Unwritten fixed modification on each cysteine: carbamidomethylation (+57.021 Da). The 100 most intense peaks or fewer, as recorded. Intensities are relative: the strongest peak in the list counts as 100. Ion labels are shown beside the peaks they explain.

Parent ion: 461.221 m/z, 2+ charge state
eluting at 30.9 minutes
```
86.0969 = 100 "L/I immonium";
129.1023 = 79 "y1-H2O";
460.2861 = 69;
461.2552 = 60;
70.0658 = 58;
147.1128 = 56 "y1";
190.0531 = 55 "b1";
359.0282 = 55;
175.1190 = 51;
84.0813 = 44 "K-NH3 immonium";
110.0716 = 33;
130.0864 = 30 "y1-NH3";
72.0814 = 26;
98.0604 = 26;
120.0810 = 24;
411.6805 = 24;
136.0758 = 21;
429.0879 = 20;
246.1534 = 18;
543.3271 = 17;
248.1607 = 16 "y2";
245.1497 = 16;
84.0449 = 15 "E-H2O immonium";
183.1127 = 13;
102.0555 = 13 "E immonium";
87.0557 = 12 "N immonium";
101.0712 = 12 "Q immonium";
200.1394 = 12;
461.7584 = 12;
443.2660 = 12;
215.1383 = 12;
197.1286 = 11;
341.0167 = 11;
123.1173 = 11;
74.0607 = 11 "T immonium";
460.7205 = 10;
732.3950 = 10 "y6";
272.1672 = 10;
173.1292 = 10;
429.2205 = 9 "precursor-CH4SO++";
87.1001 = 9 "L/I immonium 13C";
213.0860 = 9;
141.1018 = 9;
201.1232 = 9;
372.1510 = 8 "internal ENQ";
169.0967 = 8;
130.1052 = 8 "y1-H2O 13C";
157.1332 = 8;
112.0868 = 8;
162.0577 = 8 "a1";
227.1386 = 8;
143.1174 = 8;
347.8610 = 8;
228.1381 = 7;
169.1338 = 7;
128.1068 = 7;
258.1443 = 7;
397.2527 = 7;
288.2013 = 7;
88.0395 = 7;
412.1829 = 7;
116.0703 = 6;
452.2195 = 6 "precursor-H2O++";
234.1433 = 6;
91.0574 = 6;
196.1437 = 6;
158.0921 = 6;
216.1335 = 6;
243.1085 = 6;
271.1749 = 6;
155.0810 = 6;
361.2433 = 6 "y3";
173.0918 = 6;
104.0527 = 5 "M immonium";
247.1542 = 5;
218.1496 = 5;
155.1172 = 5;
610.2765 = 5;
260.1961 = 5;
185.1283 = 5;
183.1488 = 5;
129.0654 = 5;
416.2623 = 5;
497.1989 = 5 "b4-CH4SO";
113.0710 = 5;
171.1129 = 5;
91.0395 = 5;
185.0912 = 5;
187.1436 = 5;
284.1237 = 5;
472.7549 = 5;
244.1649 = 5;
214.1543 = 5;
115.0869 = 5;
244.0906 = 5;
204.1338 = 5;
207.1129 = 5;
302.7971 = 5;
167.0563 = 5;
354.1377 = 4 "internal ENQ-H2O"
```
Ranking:
1. [Acetyl]-M[Oxidation]ENQLTK - fairly high, 95%
Monoisotopic mass: 920.4273 Da
Protein match: Peroxisomal carnitine O-octanoyltransferase (Crot, Q9DC50)
Observed mass: 920.427 Da
Residues whose order the peaks leave open: E2-Q4

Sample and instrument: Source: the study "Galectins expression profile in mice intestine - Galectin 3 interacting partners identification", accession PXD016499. Origin (species): Mus musculus. Conditions of this sample: strain: C57BL/6; material: jejunum enterocytes. Cleaved with trypsin. The fragmentation method was HCD.